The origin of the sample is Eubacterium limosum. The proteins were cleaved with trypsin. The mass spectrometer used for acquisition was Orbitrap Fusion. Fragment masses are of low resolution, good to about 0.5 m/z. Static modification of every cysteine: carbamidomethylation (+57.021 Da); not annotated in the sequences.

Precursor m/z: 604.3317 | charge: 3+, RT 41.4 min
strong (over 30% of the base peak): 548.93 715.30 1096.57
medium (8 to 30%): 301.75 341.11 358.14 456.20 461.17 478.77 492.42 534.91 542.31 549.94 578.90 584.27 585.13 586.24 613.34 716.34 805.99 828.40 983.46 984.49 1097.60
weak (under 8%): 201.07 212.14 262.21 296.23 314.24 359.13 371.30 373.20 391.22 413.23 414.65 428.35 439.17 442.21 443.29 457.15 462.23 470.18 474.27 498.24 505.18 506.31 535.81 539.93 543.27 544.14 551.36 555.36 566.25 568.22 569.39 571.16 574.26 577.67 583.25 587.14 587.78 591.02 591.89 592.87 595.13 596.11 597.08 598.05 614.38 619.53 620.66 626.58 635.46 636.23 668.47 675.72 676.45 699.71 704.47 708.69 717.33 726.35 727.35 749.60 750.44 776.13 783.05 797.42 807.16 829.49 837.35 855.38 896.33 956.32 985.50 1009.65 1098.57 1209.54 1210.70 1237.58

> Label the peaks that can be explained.
y3 at 391.22; y4 at 505.18; y5^2 at 301.75; y6 at 715.30; y6^2 at 358.14; y7 at 828.40; y8^2 at 478.77; y14^2 at 805.99; b2 at 201.07; b3 at 314.24; b4 at 413.23; b5 at 542.31; b6 at 613.34; b7 at 726.35; b8 at 855.38; b9 at 983.46; b9^2 at 492.42; b10 at 1096.57; b10^2 at 548.93; y5-H2O at 584.27; b6+i at 614.38; y6+i at 716.34; b7+i at 727.35; y7+i at 829.49; b9+i at 984.49; b10+i at 1097.60

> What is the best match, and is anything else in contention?
VTIVEALEQILPNEDK
Assignment confidence: very high

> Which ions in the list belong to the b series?
b2, b3, b4, b5, b6, b7, b8, b9 and b10.